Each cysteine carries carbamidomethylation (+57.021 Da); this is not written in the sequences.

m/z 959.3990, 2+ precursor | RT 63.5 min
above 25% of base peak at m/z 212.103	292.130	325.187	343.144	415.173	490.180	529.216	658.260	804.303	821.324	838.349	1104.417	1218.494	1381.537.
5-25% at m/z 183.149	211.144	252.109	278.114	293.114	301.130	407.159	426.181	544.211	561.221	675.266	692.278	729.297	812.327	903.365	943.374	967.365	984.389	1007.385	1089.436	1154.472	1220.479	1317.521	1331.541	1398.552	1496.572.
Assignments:
- int PNM, 343.144
- y6-NH3, 821.324
- y6, 838.349
- y2-H2O, 292.130
- int PNMM[+15.9949], 490.180
- b3, 325.187
- int YHN, 415.173
- int HNYN, 529.216
- int NEYH, 544.211
- y2-NH3, 293.114
- int PNMM[+15.9949]A, 561.221
- a2, 183.149
- b2, 211.144
- b11, 1331.541
- y3-NH3, 407.159
- y7-NH3, 984.389
Peptide call: IPNMM[+15.9949]ANEYHNYNQY
Estimated confidence: favoured
Lower-ranked matches: IPNM[+15.9949]MANEYHNYNQY (outside chance)
The peaks do not settle the modification site.
Protein: Uncharacterized protein (g.18630, A0A1B6FTU5) | Observed mass: 1916.783 Da

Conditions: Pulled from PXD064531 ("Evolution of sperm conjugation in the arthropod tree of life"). Sample details: organism: Cuerna striata; material: spermatostyles (pooled from several males); extract: SDS-PAGE gel slice, in-gel tryptic digest; fraction: gel slice 3. Protein digestion was performed with trypsin. The instrument used was Orbitrap Fusion Lumos.